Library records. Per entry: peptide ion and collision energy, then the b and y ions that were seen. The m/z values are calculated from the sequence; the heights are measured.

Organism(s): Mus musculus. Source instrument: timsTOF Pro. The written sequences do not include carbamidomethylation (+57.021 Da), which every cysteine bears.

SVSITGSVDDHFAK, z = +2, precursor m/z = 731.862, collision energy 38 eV
[387.224, 81] [b4]; [488.271, 91] [b5]; [502.277, 87] [y4];
[617.304, 60] [y5]; [732.331, 87] [y6]; [831.400, 73] [y7];
[918.432, 25] [y8]; [975.453, 100] [y9]; [1076.501, 64] [y10]

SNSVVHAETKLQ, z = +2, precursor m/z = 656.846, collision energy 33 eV
[388.183, 87] [b4]; [388.255, 71] [y3]; [487.251, 89] [b5];
[489.303, 77] [y4]; [618.346, 87] [y5]; [624.310, 63] [b6];
[689.383, 66] [y6]; [695.347, 46] [b7]; [824.390, 32] [b8];
[826.442, 100] [y7]; [925.437, 39] [b9]; [925.510, 14] [y8];
[1053.532, 30] [b10]

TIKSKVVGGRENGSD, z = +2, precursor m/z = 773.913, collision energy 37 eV
[430.266, 100] [b4]; [558.361, 85] [b5]; [657.429, 68] [b6];
[677.285, 38] [y6]; [734.306, 74] [y7]; [756.498, 79] [b7];
[791.328, 69] [y8]; [813.519, 49] [b8]; [890.396, 91] [y9];
[989.465, 65] [y10]

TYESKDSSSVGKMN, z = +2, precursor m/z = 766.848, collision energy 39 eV
[394.161, 70] [b3]; [449.218, 47] [y4]; [481.193, 100] [b4];
[548.286, 43] [y5]; [609.288, 46] [b5]; [635.318, 50] [y6];
[722.350, 71] [y7]; [724.315, 38] [b6]; [809.382, 63] [y8];
[811.347, 31] [b7]; [924.409, 44] [y9]; [985.411, 16] [b9];
[1084.479, 27] [b10]